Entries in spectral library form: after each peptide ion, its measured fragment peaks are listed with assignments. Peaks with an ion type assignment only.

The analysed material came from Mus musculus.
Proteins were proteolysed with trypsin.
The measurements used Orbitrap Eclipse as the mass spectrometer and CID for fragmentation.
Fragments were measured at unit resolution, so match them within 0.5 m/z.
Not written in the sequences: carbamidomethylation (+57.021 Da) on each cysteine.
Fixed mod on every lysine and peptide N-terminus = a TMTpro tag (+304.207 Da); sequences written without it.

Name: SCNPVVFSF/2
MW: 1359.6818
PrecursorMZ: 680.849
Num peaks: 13
235.16 5 y2-H2O
253.05 10 y2
400.31 30 y3
499.35 7 y4
598.49 100 y5
666.54 4 b3
672.23 20 precursor-H2O++
695.64 3 y6
862.62 19 b5
863.75 2 b5 M+1
961.56 77 b6
962.51 4 b6 M+1
1108.67 17 b7
Match confidence: confident

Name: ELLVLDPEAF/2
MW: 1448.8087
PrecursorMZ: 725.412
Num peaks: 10
463.31 29 y4
578.46 23 y5
660.56 5 b3
691.40 9 y6
759.53 16 b4
872.62 35 b5
873.43 5 b5 M+1
987.67 100 b6
988.66 9 b6 M+1
1213.67 5 b8
Match confidence: confident

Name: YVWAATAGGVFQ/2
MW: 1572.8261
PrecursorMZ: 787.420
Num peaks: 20
277.18 5 y2-NH3
294.18 38 y2
507.38 13 y5
567.49 9 b2
578.45 12 y6
579.40 4 y6 M+1
679.35 11 y7
750.46 4 y8
753.55 8 b3
754.48 4 b3 M+1
778.12 31 precursor-H2O++
821.42 6 y9
895.57 14 b5
996.68 17 b6
997.68 3 b6 M+1
1007.67 3 y10
1067.57 42 b7
1124.84 4 b8
1280.76 100 b10
1427.68 12 b11
Match confidence: confident

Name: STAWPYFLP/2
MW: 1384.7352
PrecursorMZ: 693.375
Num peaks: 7
229.19 5 y2
564.33 4 b3
579.31 100 b7++
750.55 31 b4
1010.62 7 b6
1157.66 21 b7
1270.70 12 b8
Match confidence: confident

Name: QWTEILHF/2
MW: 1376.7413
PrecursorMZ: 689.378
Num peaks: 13
303.17 24 y2
416.34 11 y3
529.48 4 y4
606.97 47 b7++
619.33 5 b2
680.41 12 precursor-H2O++
720.50 2 b3
849.46 28 b4
962.62 39 b5
963.45 2 b5 M+1
1047.77 2 a6
1075.75 100 b6
1076.57 7 b6 M+1
Match confidence: confident